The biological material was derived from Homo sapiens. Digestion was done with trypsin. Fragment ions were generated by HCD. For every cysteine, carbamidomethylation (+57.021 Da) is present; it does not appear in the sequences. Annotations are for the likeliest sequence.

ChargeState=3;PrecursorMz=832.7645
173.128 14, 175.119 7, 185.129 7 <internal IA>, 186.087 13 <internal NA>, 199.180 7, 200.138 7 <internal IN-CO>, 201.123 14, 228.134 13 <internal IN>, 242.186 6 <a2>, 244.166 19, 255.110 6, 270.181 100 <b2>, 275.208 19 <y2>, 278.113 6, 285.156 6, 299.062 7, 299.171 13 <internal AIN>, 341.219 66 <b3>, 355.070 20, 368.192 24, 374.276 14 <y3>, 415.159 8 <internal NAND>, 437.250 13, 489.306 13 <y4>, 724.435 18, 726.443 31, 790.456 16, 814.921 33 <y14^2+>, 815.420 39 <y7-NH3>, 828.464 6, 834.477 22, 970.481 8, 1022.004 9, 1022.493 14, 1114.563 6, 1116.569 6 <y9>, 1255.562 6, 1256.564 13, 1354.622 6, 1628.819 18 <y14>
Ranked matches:
1. (+43.01)-LIAINANDPEASKFHDIDDVKK, fairly high
Modifications: carbamylation on the N-terminus
Chemical formula: C109H174N30O37
From protein: Inorganic pyrophosphatase 2, mitochondrial (PPA2, Q9H2U2)
Species: Homo sapiens
Residues the ladder does not order: L1-I2, I4-D8, P9-K13, F14-D18